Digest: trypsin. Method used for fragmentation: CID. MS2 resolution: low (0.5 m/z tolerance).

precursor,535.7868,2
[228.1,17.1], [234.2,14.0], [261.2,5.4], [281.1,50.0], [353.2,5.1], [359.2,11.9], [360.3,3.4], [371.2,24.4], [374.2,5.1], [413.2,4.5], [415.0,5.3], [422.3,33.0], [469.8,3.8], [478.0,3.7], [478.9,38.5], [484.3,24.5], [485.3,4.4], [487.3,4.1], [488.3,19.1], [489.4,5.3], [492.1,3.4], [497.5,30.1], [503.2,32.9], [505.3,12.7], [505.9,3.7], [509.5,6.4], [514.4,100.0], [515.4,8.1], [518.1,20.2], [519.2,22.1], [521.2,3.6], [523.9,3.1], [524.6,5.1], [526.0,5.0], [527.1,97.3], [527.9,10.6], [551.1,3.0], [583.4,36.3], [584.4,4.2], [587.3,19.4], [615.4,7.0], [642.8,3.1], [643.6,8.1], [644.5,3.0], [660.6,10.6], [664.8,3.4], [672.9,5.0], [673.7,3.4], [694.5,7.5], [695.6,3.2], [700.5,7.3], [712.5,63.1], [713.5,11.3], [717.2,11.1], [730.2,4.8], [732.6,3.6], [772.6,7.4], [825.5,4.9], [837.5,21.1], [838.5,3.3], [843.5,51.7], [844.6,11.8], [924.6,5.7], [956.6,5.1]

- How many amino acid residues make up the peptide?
  It contains 9 residues.

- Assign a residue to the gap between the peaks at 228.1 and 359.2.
  Measured gap 131.1 versus residue mass 131.0: a match to methionine (M).

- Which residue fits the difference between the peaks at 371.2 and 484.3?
  Spacing 113.1 -> leucine or isoleucine (L/I), residue mass 113.1.

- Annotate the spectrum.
  m/z 228.1: b2
m/z 234.2: y2
m/z 353.2: y3-18
m/z 359.2: b3
m/z 360.3: b3+i
m/z 371.2: y3
m/z 422.3: y7(2+)
m/z 478.9: y8(2+)
m/z 484.3: y4
m/z 485.3: y4+i
m/z 488.3: b4
m/z 489.4: b4+i
m/z 527.1: parent-18(2+)
m/z 583.4: y5
m/z 584.4: y5+i
m/z 587.3: b5
m/z 700.5: b6
m/z 712.5: y6
m/z 713.5: y6+i
m/z 825.5: y7-18
m/z 837.5: b7
m/z 838.5: b7+i
m/z 843.5: y7
m/z 844.6: y7+i
m/z 924.6: b8
m/z 956.6: y8

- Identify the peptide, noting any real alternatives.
  - [+43.0058]-ALMEVLHSK: 85%

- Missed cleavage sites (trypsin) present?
  Zero missed sites.